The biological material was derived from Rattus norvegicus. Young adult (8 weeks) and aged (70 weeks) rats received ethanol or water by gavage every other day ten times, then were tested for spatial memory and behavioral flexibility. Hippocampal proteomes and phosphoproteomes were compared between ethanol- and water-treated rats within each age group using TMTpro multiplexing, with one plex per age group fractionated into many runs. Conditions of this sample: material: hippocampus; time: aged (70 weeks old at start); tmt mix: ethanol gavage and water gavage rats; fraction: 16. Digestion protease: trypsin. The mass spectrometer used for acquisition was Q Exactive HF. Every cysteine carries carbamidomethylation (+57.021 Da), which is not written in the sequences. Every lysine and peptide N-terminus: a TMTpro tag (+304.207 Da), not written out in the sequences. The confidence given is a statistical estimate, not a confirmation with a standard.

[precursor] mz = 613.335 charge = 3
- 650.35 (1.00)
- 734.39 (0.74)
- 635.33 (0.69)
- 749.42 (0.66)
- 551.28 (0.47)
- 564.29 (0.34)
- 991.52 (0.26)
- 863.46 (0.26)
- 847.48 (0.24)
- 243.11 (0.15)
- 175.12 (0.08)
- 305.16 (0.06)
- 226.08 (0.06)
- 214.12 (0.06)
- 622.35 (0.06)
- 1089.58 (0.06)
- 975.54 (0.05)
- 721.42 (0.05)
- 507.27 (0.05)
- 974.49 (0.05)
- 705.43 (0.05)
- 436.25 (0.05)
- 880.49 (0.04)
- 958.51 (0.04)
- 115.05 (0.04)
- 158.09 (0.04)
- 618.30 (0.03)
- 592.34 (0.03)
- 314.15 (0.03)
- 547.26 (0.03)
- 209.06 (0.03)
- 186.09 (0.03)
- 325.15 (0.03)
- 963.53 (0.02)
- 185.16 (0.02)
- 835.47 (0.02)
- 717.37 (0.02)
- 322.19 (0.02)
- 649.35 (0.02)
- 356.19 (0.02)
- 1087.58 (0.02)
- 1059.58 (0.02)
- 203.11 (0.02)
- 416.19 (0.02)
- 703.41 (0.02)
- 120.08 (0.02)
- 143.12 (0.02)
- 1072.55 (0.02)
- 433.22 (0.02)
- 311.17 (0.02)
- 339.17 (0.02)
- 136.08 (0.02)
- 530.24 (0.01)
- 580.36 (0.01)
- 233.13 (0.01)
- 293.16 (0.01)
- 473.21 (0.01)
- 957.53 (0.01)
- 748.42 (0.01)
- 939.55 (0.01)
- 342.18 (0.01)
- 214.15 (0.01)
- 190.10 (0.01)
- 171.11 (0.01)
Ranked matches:
* MDVVNQLVAGGQFR (confidence 99%)
Modifications: only the fixed ones
Molecular formula: C74[13C]7H133N21[15N]2O23S
Monoisotopic mass: 1836.9841 Da
Backbone bonds with an ion: 12 of 13
Species: Rattus norvegicus
Precursor neutral mass: 1836.983 Da
Annotated peaks:
175.12 y1+
322.19 y2+
507.27 y4+
564.29 y5+
635.33 y6+
734.39 y7+
847.48 y8+
975.54 y9+
1089.58 y10+
436.25 b1+
551.28 b2+
650.35 b3+
749.42 b4+
863.46 b5+
991.52 b6+
158.09 y1-NH3+
305.16 y2-NH3+
433.22 y3-NH3+
547.26 y5-NH3+
618.30 y6-NH3+
717.37 y7-NH3+
958.51 y9-NH3+
1072.55 y10-NH3+
974.49 b6-NH3+
1087.58 b7-NH3+
622.35 a3+
721.42 a4+
835.47 a5+
963.53 a6+
115.05 int. GG
143.12 int. VA-CO
171.11 int. VA
186.09 int. GQ
214.12 int. VN
243.11 int. NQ
314.15 int. AGGQ
342.18 int. VNQ
356.19 int. NQL
120.08 imm(F)